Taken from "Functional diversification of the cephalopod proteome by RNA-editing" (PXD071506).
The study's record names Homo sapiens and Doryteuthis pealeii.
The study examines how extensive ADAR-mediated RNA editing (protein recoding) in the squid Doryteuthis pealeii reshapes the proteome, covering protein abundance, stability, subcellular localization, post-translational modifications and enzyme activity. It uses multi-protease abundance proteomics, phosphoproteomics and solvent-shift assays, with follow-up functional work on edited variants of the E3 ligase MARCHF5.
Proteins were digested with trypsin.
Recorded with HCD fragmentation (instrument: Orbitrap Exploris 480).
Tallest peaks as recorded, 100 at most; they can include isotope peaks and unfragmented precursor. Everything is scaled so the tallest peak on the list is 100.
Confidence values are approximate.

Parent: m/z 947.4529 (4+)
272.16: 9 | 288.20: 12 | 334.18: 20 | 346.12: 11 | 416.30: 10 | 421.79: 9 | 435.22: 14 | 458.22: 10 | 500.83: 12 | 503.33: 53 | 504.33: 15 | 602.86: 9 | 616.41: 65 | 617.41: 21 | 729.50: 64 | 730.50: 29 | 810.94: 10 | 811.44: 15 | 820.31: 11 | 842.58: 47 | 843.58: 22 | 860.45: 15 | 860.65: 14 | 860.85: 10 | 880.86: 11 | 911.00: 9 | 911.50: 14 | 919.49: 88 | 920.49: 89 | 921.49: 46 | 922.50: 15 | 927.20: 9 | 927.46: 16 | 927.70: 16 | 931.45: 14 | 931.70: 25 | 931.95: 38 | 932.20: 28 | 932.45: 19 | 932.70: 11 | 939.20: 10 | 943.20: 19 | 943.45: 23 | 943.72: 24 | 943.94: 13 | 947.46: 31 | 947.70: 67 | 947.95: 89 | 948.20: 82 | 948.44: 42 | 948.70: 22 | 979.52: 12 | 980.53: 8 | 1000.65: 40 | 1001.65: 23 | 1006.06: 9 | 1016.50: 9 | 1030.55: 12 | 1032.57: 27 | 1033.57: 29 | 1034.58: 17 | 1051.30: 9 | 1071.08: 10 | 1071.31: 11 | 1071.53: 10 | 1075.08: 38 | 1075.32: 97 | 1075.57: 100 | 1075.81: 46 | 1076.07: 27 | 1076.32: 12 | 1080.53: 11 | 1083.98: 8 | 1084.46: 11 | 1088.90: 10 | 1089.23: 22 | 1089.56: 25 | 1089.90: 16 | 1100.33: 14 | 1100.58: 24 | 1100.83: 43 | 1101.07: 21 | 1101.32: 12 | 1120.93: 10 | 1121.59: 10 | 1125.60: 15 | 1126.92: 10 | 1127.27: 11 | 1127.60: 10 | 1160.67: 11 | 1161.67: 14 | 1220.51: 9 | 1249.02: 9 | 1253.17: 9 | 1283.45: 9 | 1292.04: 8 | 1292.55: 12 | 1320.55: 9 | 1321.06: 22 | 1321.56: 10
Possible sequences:
#1 KEAESC(cam)DC(cys)LQGFQLTHSLGGGTGSGM(ox)GTLLISKIR | 45%
#2 KEAESC(cam)DC(cys)LQGFQLTHSLGGGTGSGM(ox)GTLLLSKIR | 45%
What each peak is for the first candidate: 272.16 is int GTL, 288.20 is y2, 416.30 is y3, 421.79 is y7++, 458.22 is b4, 500.83 is y9++, 503.33 is y4, 504.33 is y4 13C, 602.86 is y11++, 616.41 is y5, 617.41 is y5 13C, 729.50 is y6, 730.50 is y6 13C, 810.94 is y17++, 811.44 is y17++ 13C, 820.31 is b7, 842.58 is y7, 843.58 is y7 13C, 911.00 is y19++, 911.50 is y19++ 13C, 931.45 is parent-CH4SO++++, 931.70 is parent-CH4SO++++ 13C, 931.95 is parent-CH4SO++++ 13C2, 932.20 is parent-CH4SO++++ 13C3, 943.20 is parent-NH3++++, 943.45 is parent-NH3++++ 13C, 979.52 is y20++, 1000.65 is y9, 1001.65 is y9 13C, 1283.45 is b10, 1292.04 is b24++, 1292.55 is b24++ 13C, 1320.55 is b25++, 1321.06 is b25++ 13C, 1321.56 is b25++ 13C2